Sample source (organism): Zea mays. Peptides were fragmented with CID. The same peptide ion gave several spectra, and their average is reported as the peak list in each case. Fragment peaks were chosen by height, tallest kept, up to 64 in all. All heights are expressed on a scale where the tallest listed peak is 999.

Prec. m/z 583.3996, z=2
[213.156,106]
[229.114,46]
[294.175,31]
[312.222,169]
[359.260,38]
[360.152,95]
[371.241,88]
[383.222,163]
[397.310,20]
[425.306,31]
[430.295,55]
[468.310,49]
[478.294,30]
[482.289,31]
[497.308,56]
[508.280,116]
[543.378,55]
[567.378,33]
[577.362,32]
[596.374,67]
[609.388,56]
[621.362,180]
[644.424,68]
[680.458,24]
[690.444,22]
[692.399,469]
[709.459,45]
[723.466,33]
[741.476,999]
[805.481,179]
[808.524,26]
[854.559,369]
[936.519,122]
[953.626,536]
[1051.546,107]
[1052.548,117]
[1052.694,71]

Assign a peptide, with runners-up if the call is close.
IVVLPTLAIVK (near certain, 99%)

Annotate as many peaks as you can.
ion	m/z
b2	213.156
b3	312.222
y3	359.260
y7^2+	371.241
int(PTLA)	383.222
a4	397.310
b4	425.306
y4	430.295
y9-H2O^2+	468.310
y5	543.378
y6	644.424
y7-H2O	723.466
y7	741.476
y8	854.559
y9	953.626
y10	1052.694

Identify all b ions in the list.
b2, b3 and b4.

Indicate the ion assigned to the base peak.
The ion at m/z 741.476 is y7, corresponding to the last 7 residues (PTLAIVK), charge 1+.